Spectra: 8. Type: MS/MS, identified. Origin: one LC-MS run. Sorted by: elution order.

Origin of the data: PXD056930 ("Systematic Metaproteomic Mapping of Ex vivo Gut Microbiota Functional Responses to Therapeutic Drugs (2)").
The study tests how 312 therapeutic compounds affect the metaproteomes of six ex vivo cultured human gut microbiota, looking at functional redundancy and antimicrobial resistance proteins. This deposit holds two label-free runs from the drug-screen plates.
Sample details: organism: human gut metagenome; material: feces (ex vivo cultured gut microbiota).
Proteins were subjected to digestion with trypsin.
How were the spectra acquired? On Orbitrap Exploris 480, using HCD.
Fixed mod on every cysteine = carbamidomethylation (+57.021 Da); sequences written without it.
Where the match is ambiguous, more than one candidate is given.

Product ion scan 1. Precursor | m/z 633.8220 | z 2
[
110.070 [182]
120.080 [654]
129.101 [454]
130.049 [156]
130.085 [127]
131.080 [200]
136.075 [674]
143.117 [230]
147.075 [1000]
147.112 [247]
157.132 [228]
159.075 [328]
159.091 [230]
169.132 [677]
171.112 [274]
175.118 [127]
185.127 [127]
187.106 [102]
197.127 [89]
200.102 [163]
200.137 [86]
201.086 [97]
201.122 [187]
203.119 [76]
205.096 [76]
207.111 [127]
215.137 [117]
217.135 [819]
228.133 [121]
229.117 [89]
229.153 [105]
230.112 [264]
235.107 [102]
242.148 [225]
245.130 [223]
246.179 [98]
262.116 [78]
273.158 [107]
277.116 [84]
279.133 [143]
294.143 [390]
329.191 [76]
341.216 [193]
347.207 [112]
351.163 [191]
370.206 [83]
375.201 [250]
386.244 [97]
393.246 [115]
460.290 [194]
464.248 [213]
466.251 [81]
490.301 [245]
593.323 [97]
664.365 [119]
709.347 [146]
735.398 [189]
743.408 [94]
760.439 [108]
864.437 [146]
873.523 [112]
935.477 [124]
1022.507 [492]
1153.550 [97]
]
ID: IMSAEAAAEFVK
Match confidence: 99%
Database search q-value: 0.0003
Stretches of unproven order: A8-E9
Labelled peaks:
[
110.070 [182] "n/a"
120.080 [654] "imm. F"
129.101 [454] "y1-H2O"
130.049 [156] "n/a"
130.085 [127] "y1-NH3"
131.080 [200] "n/a"
136.075 [674] "n/a"
143.117 [230] "n/a"
147.075 [1000] "n/a"
147.112 [247] "y1"
157.132 [228] "n/a"
159.075 [328] "n/a"
159.091 [230] "n/a"
169.132 [677] "n/a"
171.112 [274] "n/a"
175.118 [127] "n/a"
185.127 [127] "n/a"
187.106 [102] "n/a"
197.127 [89] "n/a"
200.102 [163] "n/a"
200.137 [86] "n/a"
201.086 [97] "n/a"
201.122 [187] "n/a"
203.119 [76] "n/a"
205.096 [76] "n/a"
207.111 [127] "n/a"
215.137 [117] "n/a"
217.135 [819] "a2"
228.133 [121] "n/a"
229.117 [89] "n/a"
229.153 [105] "y2-NH3"
230.112 [264] "n/a"
235.107 [102] "n/a"
242.148 [225] "n/a"
245.130 [223] "b2"
246.179 [98] "y2"
262.116 [78] "n/a"
273.158 [107] "n/a"
277.116 [84] "n/a"
279.133 [143] "n/a"
294.143 [390] "n/a"
329.191 [76] "n/a"
341.216 [193] "n/a"
347.207 [112] "n/a"
351.163 [191] "n/a"
370.206 [83] "n/a"
375.201 [250] "n/a"
386.244 [97] "n/a"
393.246 [115] "y3"
460.290 [194] "n/a"
464.248 [213] "n/a"
466.251 [81] "n/a"
490.301 [245] "n/a"
593.323 [97] "y5"
664.365 [119] "y6"
709.347 [146] "n/a"
735.398 [189] "y7"
743.408 [94] "n/a"
760.439 [108] "n/a"
864.437 [146] "y8"
873.523 [112] "n/a"
935.477 [124] "y9"
1022.507 [492] "y10"
1153.550 [97] "y11"
]

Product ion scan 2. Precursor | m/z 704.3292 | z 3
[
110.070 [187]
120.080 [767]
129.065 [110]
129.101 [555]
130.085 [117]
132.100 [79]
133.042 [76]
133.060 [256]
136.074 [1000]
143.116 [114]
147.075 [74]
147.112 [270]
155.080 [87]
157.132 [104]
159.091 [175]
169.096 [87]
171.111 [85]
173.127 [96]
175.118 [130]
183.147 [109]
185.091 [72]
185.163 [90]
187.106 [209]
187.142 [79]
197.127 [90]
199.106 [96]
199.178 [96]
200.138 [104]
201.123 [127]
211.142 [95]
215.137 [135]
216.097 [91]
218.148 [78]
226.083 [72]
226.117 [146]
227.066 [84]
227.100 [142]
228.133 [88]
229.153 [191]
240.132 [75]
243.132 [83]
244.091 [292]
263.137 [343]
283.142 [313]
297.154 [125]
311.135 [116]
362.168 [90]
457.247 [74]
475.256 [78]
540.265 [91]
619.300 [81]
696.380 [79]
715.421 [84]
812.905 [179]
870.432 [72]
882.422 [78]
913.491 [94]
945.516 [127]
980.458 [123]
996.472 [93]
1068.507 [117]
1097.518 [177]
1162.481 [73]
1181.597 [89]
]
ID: DQENPAQFLAEKEAEYTK
Match confidence: 90%
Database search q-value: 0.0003
Stretches of unproven order: D1-Q2, E3-N4, P5-F8, A10-A14, E15-T17
Labelled peaks:
[
110.070 [187] "n/a"
120.080 [767] "imm. F"
129.065 [110] "n/a"
129.101 [555] "y1-H2O"
130.085 [117] "y1-NH3"
132.100 [79] "n/a"
133.042 [76] "n/a"
133.060 [256] "n/a"
136.074 [1000] "imm. Y"
143.116 [114] "n/a"
147.075 [74] "n/a"
147.112 [270] "y1"
155.080 [87] "n/a"
157.132 [104] "n/a"
159.091 [175] "n/a"
169.096 [87] "n/a"
171.111 [85] "n/a"
173.127 [96] "n/a"
175.118 [130] "n/a"
183.147 [109] "n/a"
185.091 [72] "n/a"
185.163 [90] "n/a"
187.106 [209] "n/a"
187.142 [79] "n/a"
197.127 [90] "n/a"
199.106 [96] "n/a"
199.178 [96] "n/a"
200.138 [104] "n/a"
201.123 [127] "n/a"
211.142 [95] "n/a"
215.137 [135] "n/a"
216.097 [91] "a2"
218.148 [78] "n/a"
226.083 [72] "b2-H2O"
226.117 [146] "n/a"
227.066 [84] "b2-NH3"
227.100 [142] "n/a"
228.133 [88] "n/a"
229.153 [191] "n/a"
240.132 [75] "n/a"
243.132 [83] "n/a"
244.091 [292] "b2"
263.137 [343] "n/a"
283.142 [313] "n/a"
297.154 [125] "y5-H2O++"
311.135 [116] "n/a"
362.168 [90] "n/a"
457.247 [74] "n/a"
475.256 [78] "n/a"
540.265 [91] "y4"
619.300 [81] "n/a"
696.380 [79] "n/a"
715.421 [84] "n/a"
812.905 [179] "y14++"
870.432 [72] "n/a"
882.422 [78] "n/a"
913.491 [94] "n/a"
945.516 [127] "n/a"
980.458 [123] "y8-NH3"
996.472 [93] "n/a"
1068.507 [117] "y9"
1097.518 [177] "n/a"
1162.481 [73] "n/a"
1181.597 [89] "y10"
]

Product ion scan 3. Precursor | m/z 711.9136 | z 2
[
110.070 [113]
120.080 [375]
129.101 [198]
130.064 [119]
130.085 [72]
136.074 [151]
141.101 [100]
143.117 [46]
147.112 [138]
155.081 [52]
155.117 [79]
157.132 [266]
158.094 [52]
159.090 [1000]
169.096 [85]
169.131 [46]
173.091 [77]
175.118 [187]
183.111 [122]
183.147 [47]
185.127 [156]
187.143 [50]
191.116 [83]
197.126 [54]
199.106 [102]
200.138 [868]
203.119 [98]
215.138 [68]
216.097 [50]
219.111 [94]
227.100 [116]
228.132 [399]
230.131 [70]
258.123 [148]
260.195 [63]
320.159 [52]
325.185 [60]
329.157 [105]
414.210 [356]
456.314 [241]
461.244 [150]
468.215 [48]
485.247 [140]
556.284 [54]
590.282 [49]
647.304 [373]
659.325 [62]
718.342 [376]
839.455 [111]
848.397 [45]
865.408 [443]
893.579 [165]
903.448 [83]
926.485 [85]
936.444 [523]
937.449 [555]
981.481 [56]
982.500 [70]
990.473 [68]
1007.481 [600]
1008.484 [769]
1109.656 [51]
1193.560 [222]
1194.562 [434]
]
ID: ALEDTPNLLPVLK
Match confidence: 90%
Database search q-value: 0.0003
Stretches of unproven order: A1-L2, D4-T5, P6-L9, P10-V11
Labelled peaks:
[
110.070 [113] "n/a"
120.080 [375] "n/a"
129.101 [198] "y1-H2O"
130.064 [119] "n/a"
130.085 [72] "y1-NH3"
136.074 [151] "n/a"
141.101 [100] "n/a"
143.117 [46] "n/a"
147.112 [138] "y1"
155.081 [52] "n/a"
155.117 [79] "n/a"
157.132 [266] "a2"
158.094 [52] "n/a"
159.090 [1000] "n/a"
169.096 [85] "n/a"
169.131 [46] "n/a"
173.091 [77] "n/a"
175.118 [187] "n/a"
183.111 [122] "n/a"
183.147 [47] "n/a"
185.127 [156] "b2"
187.143 [50] "n/a"
191.116 [83] "n/a"
197.126 [54] "n/a"
199.106 [102] "n/a"
200.138 [868] "n/a"
203.119 [98] "n/a"
215.138 [68] "n/a"
216.097 [50] "n/a"
219.111 [94] "n/a"
227.100 [116] "n/a"
228.132 [399] "n/a"
230.131 [70] "n/a"
258.123 [148] "n/a"
260.195 [63] "y2"
320.159 [52] "n/a"
325.185 [60] "n/a"
329.157 [105] "n/a"
414.210 [356] "n/a"
456.314 [241] "y4"
461.244 [150] "n/a"
468.215 [48] "n/a"
485.247 [140] "n/a"
556.284 [54] "n/a"
590.282 [49] "n/a"
647.304 [373] "n/a"
659.325 [62] "n/a"
718.342 [376] "n/a"
839.455 [111] "n/a"
848.397 [45] "n/a"
865.408 [443] "n/a"
893.579 [165] "y8"
903.448 [83] "n/a"
926.485 [85] "n/a"
936.444 [523] "n/a"
937.449 [555] "n/a"
981.481 [56] "n/a"
982.500 [70] "n/a"
990.473 [68] "n/a"
1007.481 [600] "n/a"
1008.484 [769] "n/a"
1109.656 [51] "y10"
1193.560 [222] "n/a"
1194.562 [434] "n/a"
]

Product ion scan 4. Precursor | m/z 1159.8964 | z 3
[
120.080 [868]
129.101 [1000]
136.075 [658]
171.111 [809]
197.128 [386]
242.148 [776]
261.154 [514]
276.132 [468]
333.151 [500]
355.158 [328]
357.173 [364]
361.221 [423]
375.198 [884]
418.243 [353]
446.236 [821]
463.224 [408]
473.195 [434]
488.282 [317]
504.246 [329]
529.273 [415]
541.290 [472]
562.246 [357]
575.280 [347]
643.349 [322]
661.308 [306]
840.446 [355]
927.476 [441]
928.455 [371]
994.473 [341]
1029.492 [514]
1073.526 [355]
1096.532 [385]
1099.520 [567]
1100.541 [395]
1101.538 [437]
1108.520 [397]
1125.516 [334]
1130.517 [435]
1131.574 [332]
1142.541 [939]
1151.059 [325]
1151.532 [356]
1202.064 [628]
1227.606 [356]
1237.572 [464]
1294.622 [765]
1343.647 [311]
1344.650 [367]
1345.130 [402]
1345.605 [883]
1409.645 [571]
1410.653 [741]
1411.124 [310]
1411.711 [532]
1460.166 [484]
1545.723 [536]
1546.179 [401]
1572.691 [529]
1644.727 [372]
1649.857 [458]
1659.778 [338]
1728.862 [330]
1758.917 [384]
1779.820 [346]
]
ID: IGAFGLTETNAGSDAGGTETTALDKGDYYLLNGGK
Match confidence: 90%
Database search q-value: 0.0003
Stretches of unproven order: I1-G2, F4-G5, G12-E19, T20-D24, G26-D27, Y28-L30, G33-K35
Labelled peaks:
[
120.080 [868] "imm. F"
129.101 [1000] "y1-H2O"
136.075 [658] "imm. Y"
171.111 [809] "b2"
197.128 [386] "n/a"
242.148 [776] "b3"
261.154 [514] "y3"
276.132 [468] "GAF internal"
333.151 [500] "GAFG internal"
355.158 [328] "n/a"
357.173 [364] "n/a"
361.221 [423] "n/a"
375.198 [884] "y4"
418.243 [353] "a5"
446.236 [821] "b5"
463.224 [408] "n/a"
473.195 [434] "n/a"
488.282 [317] "y5"
504.246 [329] "n/a"
529.273 [415] "n/a"
541.290 [472] "n/a"
562.246 [357] "n/a"
575.280 [347] "n/a"
643.349 [322] "n/a"
661.308 [306] "n/a"
840.446 [355] "n/a"
927.476 [441] "y8"
928.455 [371] "n/a"
994.473 [341] "n/a"
1029.492 [514] "n/a"
1073.526 [355] "n/a"
1096.532 [385] "n/a"
1099.520 [567] "y10"
1100.541 [395] "n/a"
1101.538 [437] "n/a"
1108.520 [397] "n/a"
1125.516 [334] "n/a"
1130.517 [435] "n/a"
1131.574 [332] "n/a"
1142.541 [939] "n/a"
1151.059 [325] "n/a"
1151.532 [356] "n/a"
1202.064 [628] "y24++"
1227.606 [356] "y11"
1237.572 [464] "y25++"
1294.622 [765] "y26++"
1343.647 [311] "n/a"
1344.650 [367] "n/a"
1345.130 [402] "y27++"
1345.605 [883] "n/a"
1409.645 [571] "y28++"
1410.653 [741] "n/a"
1411.124 [310] "n/a"
1411.711 [532] "n/a"
1460.166 [484] "y29++"
1545.723 [536] "n/a"
1546.179 [401] "n/a"
1572.691 [529] "n/a"
1644.727 [372] "n/a"
1649.857 [458] "n/a"
1659.778 [338] "n/a"
1728.862 [330] "y16"
1758.917 [384] "n/a"
1779.820 [346] "n/a"
]

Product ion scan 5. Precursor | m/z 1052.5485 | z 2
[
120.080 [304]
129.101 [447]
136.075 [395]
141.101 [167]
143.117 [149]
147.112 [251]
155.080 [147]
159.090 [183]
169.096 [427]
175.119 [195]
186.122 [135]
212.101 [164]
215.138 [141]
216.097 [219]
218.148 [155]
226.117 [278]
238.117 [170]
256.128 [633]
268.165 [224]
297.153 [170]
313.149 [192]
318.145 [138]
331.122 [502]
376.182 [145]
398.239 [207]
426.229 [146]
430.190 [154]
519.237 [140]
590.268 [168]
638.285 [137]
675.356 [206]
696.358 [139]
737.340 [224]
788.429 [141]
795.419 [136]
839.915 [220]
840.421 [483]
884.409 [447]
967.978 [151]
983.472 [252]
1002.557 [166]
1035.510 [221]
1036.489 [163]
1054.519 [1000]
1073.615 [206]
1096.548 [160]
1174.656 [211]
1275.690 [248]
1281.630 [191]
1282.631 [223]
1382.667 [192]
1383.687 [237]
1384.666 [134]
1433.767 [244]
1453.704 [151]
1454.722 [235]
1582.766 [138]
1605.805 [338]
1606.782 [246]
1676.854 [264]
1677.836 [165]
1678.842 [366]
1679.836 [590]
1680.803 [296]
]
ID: GLPASPGAATGQIVFFADDAAK
Match confidence: 90%
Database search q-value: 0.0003
Stretches of unproven order: G1-P3, A4-S5, P6-A8, G11-Q12, D18-A20
Labelled peaks:
[
120.080 [304] "imm. F"
129.101 [447] "y1-H2O"
136.075 [395] "n/a"
141.101 [167] "n/a"
143.117 [149] "a2"
147.112 [251] "y1"
155.080 [147] "n/a"
159.090 [183] "n/a"
169.096 [427] "n/a"
175.119 [195] "n/a"
186.122 [135] "n/a"
212.101 [164] "n/a"
215.138 [141] "n/a"
216.097 [219] "n/a"
218.148 [155] "y2"
226.117 [278] "PGA internal"
238.117 [170] "PAS-H2O internal"
256.128 [633] "PAS internal"
268.165 [224] "b3"
297.153 [170] "PGAA internal"
313.149 [192] "ASPG internal"
318.145 [138] "n/a"
331.122 [502] "n/a"
376.182 [145] "n/a"
398.239 [207] "n/a"
426.229 [146] "b5"
430.190 [154] "n/a"
519.237 [140] "y5"
590.268 [168] "y6"
638.285 [137] "n/a"
675.356 [206] "n/a"
696.358 [139] "n/a"
737.340 [224] "y7"
788.429 [141] "n/a"
795.419 [136] "n/a"
839.915 [220] "y17++"
840.421 [483] "n/a"
884.409 [447] "y8"
967.978 [151] "n/a"
983.472 [252] "y9"
1002.557 [166] "n/a"
1035.510 [221] "n/a"
1036.489 [163] "n/a"
1054.519 [1000] "n/a"
1073.615 [206] "n/a"
1096.548 [160] "y10"
1174.656 [211] "n/a"
1275.690 [248] "n/a"
1281.630 [191] "y12"
1282.631 [223] "y12 isotope"
1382.667 [192] "y13"
1383.687 [237] "n/a"
1384.666 [134] "n/a"
1433.767 [244] "n/a"
1453.704 [151] "y14"
1454.722 [235] "n/a"
1582.766 [138] "n/a"
1605.805 [338] "n/a"
1606.782 [246] "n/a"
1676.854 [264] "n/a"
1677.836 [165] "n/a"
1678.842 [366] "y17"
1679.836 [590] "y17 isotope"
1680.803 [296] "n/a"
]

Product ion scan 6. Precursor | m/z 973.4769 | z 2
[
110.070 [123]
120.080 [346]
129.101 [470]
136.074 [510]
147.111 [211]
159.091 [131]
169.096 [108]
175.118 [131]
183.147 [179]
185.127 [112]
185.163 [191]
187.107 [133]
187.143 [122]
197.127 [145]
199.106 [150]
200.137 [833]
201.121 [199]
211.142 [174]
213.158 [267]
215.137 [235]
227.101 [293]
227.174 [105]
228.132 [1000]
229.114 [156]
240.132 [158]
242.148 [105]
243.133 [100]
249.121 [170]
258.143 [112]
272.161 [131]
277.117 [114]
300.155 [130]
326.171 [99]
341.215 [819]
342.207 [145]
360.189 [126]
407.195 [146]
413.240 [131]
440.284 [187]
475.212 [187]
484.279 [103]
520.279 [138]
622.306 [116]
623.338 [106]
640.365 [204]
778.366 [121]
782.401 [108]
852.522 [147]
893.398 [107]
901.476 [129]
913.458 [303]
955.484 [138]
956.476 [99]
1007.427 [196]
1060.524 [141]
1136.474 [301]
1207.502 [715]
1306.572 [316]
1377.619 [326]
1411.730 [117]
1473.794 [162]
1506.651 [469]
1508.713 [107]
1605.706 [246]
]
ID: NILVEAVAENDEELMEK
Match confidence: 99%
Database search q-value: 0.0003
Stretches of unproven order: N1-I2, M15-E16
Labelled peaks:
[
110.070 [123] "n/a"
120.080 [346] "n/a"
129.101 [470] "y1-H2O"
136.074 [510] "n/a"
147.111 [211] "y1"
159.091 [131] "n/a"
169.096 [108] "n/a"
175.118 [131] "n/a"
183.147 [179] "n/a"
185.127 [112] "n/a"
185.163 [191] "LV-CO internal"
187.107 [133] "n/a"
187.143 [122] "n/a"
197.127 [145] "n/a"
199.106 [150] "n/a"
200.137 [833] "a2"
201.121 [199] "n/a"
211.142 [174] "n/a"
213.158 [267] "LV internal"
215.137 [235] "EL-CO internal"
227.101 [293] "n/a"
227.174 [105] "IL internal"
228.132 [1000] "b2"
229.114 [156] "n/a"
240.132 [158] "n/a"
242.148 [105] "AVA internal"
243.133 [100] "EL internal"
249.121 [170] "n/a"
258.143 [112] "y2-H2O"
272.161 [131] "n/a"
277.117 [114] "n/a"
300.155 [130] "VEA internal"
326.171 [99] "n/a"
341.215 [819] "b3"
342.207 [145] "n/a"
360.189 [126] "n/a"
407.195 [146] "y3"
413.240 [131] "LVEA internal"
440.284 [187] "b4"
475.212 [187] "n/a"
484.279 [103] "n/a"
520.279 [138] "y4"
622.306 [116] "n/a"
623.338 [106] "b6-NH3"
640.365 [204] "b6"
778.366 [121] "y6"
782.401 [108] "n/a"
852.522 [147] "n/a"
893.398 [107] "y7"
901.476 [129] "n/a"
913.458 [303] "n/a"
955.484 [138] "n/a"
956.476 [99] "n/a"
1007.427 [196] "y8"
1060.524 [141] "n/a"
1136.474 [301] "y9"
1207.502 [715] "y10"
1306.572 [316] "y11"
1377.619 [326] "y12"
1411.730 [117] "n/a"
1473.794 [162] "n/a"
1506.651 [469] "y13"
1508.713 [107] "n/a"
1605.706 [246] "y14"
]

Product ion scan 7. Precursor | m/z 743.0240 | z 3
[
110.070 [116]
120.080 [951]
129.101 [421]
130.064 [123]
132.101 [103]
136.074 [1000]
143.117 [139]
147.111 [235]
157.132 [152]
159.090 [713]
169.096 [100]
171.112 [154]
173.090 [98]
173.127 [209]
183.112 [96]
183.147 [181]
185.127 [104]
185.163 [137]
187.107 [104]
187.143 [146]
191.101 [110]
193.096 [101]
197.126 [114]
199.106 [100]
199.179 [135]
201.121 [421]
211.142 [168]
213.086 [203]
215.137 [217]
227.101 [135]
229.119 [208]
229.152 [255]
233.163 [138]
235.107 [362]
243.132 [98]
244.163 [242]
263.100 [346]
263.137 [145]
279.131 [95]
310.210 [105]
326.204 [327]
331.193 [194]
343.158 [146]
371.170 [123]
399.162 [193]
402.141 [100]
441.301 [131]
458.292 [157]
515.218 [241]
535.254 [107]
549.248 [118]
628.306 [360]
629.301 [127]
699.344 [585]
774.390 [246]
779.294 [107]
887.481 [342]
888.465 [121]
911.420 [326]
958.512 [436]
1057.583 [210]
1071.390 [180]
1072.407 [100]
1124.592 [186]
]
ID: QMFDAEGYEVVAINDLTSPK
Match confidence: 90%
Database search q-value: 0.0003
Stretches of unproven order: Q1-G7, Y8-E9, N14-T17
Labelled peaks:
[
110.070 [116] "n/a"
120.080 [951] "imm. F"
129.101 [421] "y1-H2O"
130.064 [123] "n/a"
132.101 [103] "n/a"
136.074 [1000] "imm. Y"
143.117 [139] "n/a"
147.111 [235] "y1"
157.132 [152] "n/a"
159.090 [713] "n/a"
169.096 [100] "n/a"
171.112 [154] "n/a"
173.090 [98] "n/a"
173.127 [209] "n/a"
183.112 [96] "n/a"
183.147 [181] "n/a"
185.127 [104] "n/a"
185.163 [137] "n/a"
187.107 [104] "n/a"
187.143 [146] "n/a"
191.101 [110] "n/a"
193.096 [101] "n/a"
197.126 [114] "n/a"
199.106 [100] "n/a"
199.179 [135] "n/a"
201.121 [421] "n/a"
211.142 [168] "n/a"
213.086 [203] "n/a"
215.137 [217] "n/a"
227.101 [135] "n/a"
229.119 [208] "n/a"
229.152 [255] "n/a"
233.163 [138] "n/a"
235.107 [362] "n/a"
243.132 [98] "n/a"
244.163 [242] "y2"
263.100 [346] "n/a"
263.137 [145] "n/a"
279.131 [95] "n/a"
310.210 [105] "n/a"
326.204 [327] "n/a"
331.193 [194] "y3"
343.158 [146] "IND internal"
371.170 [123] "n/a"
399.162 [193] "n/a"
402.141 [100] "n/a"
441.301 [131] "n/a"
458.292 [157] "n/a"
515.218 [241] "n/a"
535.254 [107] "n/a"
549.248 [118] "n/a"
628.306 [360] "n/a"
629.301 [127] "n/a"
699.344 [585] "n/a"
774.390 [246] "y7"
779.294 [107] "b7"
887.481 [342] "y8"
888.465 [121] "n/a"
911.420 [326] "n/a"
958.512 [436] "y9"
1057.583 [210] "y10"
1071.390 [180] "b9"
1072.407 [100] "n/a"
1124.592 [186] "n/a"
]

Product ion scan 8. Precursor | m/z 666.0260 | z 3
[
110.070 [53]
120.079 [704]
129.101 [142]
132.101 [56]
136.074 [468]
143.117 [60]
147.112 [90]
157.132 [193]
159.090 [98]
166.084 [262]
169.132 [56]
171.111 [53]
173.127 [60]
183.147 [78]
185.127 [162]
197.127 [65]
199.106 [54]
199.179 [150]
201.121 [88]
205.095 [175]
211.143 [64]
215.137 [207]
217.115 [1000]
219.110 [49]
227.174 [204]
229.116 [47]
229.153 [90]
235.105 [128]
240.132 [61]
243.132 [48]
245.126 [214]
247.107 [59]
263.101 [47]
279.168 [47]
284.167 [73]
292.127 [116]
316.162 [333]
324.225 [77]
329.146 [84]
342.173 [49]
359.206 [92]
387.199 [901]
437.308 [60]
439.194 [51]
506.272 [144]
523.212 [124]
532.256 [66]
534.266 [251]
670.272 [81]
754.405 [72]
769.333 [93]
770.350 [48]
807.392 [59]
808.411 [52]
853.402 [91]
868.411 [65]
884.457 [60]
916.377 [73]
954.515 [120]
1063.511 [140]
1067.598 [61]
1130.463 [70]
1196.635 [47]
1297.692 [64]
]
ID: LASGEQLTELTVDEILHK
Match confidence: 90%
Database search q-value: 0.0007
Stretches of unproven order: L1-A2, S3-L7, T11-V12, D13-L16
Labelled peaks:
[
110.070 [53] "imm. H"
120.079 [704] "n/a"
129.101 [142] "y1-H2O"
132.101 [56] "n/a"
136.074 [468] "n/a"
143.117 [60] "n/a"
147.112 [90] "y1"
157.132 [193] "a2"
159.090 [98] "n/a"
166.084 [262] "n/a"
169.132 [56] "n/a"
171.111 [53] "n/a"
173.127 [60] "n/a"
183.147 [78] "n/a"
185.127 [162] "b2"
197.127 [65] "n/a"
199.106 [54] "n/a"
199.179 [150] "n/a"
201.121 [88] "n/a"
205.095 [175] "n/a"
211.143 [64] "n/a"
215.137 [207] "n/a"
217.115 [1000] "n/a"
219.110 [49] "n/a"
227.174 [204] "n/a"
229.116 [47] "n/a"
229.153 [90] "n/a"
235.105 [128] "n/a"
240.132 [61] "n/a"
243.132 [48] "n/a"
245.126 [214] "n/a"
247.107 [59] "n/a"
263.101 [47] "n/a"
279.168 [47] "n/a"
284.167 [73] "y2"
292.127 [116] "n/a"
316.162 [333] "n/a"
324.225 [77] "n/a"
329.146 [84] "n/a"
342.173 [49] "n/a"
359.206 [92] "n/a"
387.199 [901] "n/a"
437.308 [60] "n/a"
439.194 [51] "n/a"
506.272 [144] "n/a"
523.212 [124] "n/a"
532.256 [66] "n/a"
534.266 [251] "n/a"
670.272 [81] "n/a"
754.405 [72] "y6"
769.333 [93] "n/a"
770.350 [48] "n/a"
807.392 [59] "n/a"
808.411 [52] "n/a"
853.402 [91] "n/a"
868.411 [65] "n/a"
884.457 [60] "n/a"
916.377 [73] "n/a"
954.515 [120] "y8"
1063.511 [140] "n/a"
1067.598 [61] "y9"
1130.463 [70] "n/a"
1196.635 [47] "y10"
1297.692 [64] "y11"
]